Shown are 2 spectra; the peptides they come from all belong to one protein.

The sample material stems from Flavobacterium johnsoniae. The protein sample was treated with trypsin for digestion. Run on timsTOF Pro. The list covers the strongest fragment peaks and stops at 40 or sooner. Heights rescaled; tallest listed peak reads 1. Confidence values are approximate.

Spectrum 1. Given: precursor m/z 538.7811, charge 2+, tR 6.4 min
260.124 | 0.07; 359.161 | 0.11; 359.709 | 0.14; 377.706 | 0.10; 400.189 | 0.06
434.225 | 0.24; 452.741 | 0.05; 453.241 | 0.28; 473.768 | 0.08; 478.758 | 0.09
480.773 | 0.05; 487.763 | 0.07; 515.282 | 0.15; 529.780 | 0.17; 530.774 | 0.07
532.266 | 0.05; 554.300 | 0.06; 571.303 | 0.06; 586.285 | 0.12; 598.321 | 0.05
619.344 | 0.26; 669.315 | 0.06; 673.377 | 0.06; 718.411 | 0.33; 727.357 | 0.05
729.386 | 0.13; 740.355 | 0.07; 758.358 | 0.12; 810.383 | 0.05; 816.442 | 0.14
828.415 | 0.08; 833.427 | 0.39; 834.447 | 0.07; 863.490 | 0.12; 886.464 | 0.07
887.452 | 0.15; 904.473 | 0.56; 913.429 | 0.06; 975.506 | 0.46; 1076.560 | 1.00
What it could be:
1. TAADVK(cam)DATK (probable)
Identified fragments: [(434.23, "y4"), (619.34, "y5"), (718.41, "y6"), (359.71, "y6++"), (833.43, "y7"), (904.47, "y8"), (452.74, "y8++"), (975.51, "y9"), (359.16, "b4"), (758.36, "b7"), (886.46, "y8-H2O"), (887.45, "y8-NH3"), (740.36, "b7-H2O"), (913.43, "b9-NH3"), (529.78, "precursor-H2O++"), (1076.56, "precursor")]

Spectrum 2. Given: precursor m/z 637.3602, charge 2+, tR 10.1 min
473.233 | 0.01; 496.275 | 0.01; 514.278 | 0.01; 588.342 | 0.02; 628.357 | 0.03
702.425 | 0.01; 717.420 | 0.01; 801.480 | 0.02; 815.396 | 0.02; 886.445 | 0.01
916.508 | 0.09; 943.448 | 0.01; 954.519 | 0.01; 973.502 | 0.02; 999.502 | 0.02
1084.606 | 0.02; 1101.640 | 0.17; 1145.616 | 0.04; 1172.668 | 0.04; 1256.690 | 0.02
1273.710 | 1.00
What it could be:
1. TAK(cam)DVNEALKK (probable)
Identified fragments: [(702.43, "y6"), (801.48, "y7"), (916.51, "y8"), (1101.64, "y9"), (1172.67, "y10"), (473.23, "b4"), (815.40, "b7"), (999.50, "b9"), (1084.61, "y9-NH3"), (628.36, "precursor-H2O++"), (1273.71, "precursor")]

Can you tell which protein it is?
Late embryogenesis abundant protein (SAMN05444388_101126, A0A1M6RQP1).

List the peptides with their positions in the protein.
TAADVKDATK (93-102), TAKDVNEALKK (122-132).

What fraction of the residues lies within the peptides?
Covered residues: 21/132 (16%).